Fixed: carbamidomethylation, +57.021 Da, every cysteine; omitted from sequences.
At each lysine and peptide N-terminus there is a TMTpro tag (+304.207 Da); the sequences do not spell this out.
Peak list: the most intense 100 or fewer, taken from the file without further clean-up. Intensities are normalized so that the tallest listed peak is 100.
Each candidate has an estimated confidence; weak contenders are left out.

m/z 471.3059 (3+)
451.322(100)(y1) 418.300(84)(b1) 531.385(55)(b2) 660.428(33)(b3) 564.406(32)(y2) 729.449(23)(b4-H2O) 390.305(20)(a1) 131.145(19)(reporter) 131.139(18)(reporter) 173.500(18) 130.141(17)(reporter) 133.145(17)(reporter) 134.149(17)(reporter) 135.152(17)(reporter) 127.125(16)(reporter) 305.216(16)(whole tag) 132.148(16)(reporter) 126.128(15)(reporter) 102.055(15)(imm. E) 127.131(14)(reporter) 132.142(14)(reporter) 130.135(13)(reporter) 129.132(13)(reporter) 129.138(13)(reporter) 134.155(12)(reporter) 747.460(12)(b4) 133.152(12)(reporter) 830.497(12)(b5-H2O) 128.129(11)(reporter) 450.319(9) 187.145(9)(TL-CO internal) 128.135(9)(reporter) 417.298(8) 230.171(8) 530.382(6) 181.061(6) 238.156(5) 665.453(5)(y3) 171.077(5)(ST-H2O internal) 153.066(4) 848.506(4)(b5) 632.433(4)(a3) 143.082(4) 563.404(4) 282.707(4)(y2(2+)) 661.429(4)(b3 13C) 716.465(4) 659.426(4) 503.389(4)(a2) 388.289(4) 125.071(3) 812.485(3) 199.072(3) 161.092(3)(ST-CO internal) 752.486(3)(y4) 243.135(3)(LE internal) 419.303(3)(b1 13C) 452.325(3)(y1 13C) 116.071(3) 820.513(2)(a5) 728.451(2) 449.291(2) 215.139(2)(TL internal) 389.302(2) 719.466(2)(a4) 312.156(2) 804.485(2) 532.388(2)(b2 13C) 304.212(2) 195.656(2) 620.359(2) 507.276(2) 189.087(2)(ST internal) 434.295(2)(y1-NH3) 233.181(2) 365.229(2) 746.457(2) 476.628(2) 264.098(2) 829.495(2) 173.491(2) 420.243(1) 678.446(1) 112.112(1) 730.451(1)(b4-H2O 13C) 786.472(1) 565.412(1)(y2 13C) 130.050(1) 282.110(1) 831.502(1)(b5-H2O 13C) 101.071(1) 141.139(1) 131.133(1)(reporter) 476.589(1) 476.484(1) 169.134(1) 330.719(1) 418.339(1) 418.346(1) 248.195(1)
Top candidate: ILESTLK (confident, 98%)
Calculated mass: 1410.8943 Da
Precursor mass error: +1.1 ppm
Explained intensity: 84%
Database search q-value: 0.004
Organism: Bos taurus
Observed mass: 1410.896 Da

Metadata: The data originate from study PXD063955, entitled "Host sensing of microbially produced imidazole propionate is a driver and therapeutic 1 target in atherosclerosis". Sample species: Mus musculus. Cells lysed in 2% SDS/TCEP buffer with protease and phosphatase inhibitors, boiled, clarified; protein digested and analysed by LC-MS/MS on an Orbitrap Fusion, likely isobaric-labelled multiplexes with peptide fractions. The proteins had been digested by trypsin. Precursors were fragmented using HCD; instrument: Orbitrap Fusion.